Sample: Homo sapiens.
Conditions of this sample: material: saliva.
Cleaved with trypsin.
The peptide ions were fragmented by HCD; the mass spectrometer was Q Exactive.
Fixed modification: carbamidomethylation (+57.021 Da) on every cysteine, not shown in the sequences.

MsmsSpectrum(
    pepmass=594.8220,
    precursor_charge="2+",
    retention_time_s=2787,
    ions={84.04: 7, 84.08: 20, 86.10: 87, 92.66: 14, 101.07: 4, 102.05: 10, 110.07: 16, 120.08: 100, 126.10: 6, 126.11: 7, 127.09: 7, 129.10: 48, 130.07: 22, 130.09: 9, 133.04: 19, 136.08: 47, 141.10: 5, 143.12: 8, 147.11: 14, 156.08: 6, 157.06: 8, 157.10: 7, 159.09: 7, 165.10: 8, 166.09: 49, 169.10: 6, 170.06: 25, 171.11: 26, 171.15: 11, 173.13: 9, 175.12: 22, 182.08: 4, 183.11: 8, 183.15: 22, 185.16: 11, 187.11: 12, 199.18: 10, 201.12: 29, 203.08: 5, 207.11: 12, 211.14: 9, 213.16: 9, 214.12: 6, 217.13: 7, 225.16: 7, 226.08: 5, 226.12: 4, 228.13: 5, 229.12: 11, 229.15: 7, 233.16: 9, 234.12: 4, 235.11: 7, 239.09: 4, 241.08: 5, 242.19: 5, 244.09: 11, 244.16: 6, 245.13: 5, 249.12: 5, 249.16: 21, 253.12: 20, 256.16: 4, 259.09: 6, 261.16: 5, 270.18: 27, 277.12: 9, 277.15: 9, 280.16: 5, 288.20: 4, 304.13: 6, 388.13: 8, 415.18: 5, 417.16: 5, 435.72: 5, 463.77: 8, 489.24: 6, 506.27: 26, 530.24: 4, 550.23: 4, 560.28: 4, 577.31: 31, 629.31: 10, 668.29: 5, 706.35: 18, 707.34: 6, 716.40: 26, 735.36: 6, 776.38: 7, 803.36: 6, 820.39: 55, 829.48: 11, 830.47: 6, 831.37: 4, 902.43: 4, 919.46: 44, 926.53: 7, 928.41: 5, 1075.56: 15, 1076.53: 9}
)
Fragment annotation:
120.08 immonium F
86.10 immonium L/I
820.39 y_7
919.46 y_8
577.31 y_5
270.18 b_3
506.27 y_4
171.11 b_2
175.12 y_1
706.35 y_6
102.05 immonium E
143.12 a_2
84.04 immonium E-H2O
803.36 y_7-NH3
489.24 y_4-NH3
245.13 y_2-NH3
242.19 a_3
256.16 GVV internal
560.28 y_5-NH3
902.43 y_8-NH3
Best hit: IGVVNEAPFSR
Estimated confidence: secure
Competing matches: none
Molecular formula: C53H85N15O16; Precursor mass error: -0.4 ppm; Share of listed intensity explained: 37%; Backbone bonds with an ion: 7 of 10; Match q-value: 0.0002; Protein: Desmocollin-2 (DSC2, Q02487); Residues: 435-445; Observed mass: 1187.629 Da; Specificity: one end was not made by the enzyme